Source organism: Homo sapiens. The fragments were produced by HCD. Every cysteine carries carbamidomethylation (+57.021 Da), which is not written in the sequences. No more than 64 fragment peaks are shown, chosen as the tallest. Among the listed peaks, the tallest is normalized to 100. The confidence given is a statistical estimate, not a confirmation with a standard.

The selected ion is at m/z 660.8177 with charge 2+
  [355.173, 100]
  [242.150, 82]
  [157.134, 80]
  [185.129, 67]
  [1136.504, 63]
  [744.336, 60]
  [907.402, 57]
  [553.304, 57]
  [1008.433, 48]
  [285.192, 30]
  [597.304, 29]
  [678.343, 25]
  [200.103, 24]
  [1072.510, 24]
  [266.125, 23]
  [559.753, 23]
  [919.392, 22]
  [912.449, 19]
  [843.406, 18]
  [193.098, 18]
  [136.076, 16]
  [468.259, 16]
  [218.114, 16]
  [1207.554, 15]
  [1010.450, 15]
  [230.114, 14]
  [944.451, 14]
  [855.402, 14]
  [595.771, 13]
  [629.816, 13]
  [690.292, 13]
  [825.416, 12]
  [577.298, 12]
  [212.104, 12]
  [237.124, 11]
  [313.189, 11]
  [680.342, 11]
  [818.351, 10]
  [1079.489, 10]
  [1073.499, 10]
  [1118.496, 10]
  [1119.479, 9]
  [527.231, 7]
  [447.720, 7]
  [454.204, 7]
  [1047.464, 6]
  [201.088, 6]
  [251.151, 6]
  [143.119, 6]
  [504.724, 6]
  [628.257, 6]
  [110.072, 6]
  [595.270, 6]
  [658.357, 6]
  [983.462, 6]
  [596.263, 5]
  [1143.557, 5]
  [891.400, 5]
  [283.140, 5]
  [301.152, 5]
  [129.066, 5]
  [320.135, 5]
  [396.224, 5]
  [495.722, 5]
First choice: LAGATYM(+15.99)EIHQA
Assignment confidence: 99%
Elemental formula: C57H89N15O19S
Calculated mass: 1319.6180 Da
Intensity explained: 76%
From protein: Probable imidazolonepropionase (AMDHD1, Q96NU7)
Species: Homo sapiens
Precursor neutral mass: 1319.621 Da
Peaks accounted for: 218.114 y2 | 355.173 y3 | 468.259 y4 | 597.304 y5 | 744.336 y6 | 907.402 y7 | 454.204 y7++ | 1008.433 y8 | 504.724 y8++ | 1079.489 y9 | 1136.504 y10 | 1207.554 y11 | 185.129 b2 | 242.150 b3 | 313.189 b4 | 577.298 b6 | 200.103 y2-H2O | 201.088 y2-NH3 | 680.342 y6-CH4SO | 843.406 y7-CH4SO | 944.451 y8-CH4SO | 495.722 y8-H2O++ | 1072.510 y10-CH4SO | 1118.496 y10-H2O | 1119.479 y10-NH3 | 559.753 y10-H2O++ | 595.270 y11-H2O++ | 595.771 y11-NH3++ | 396.224 b5-H2O | 157.134 a2 | 285.192 a4 | 129.066 int AG | 212.104 int GAT-H2O | 230.114 int GAT | 251.151 int IH | 266.125 int HQ | 301.152 int AGAT | 527.231 int M(+15.99)EIH | 110.072 H immonium | 136.076 Y immonium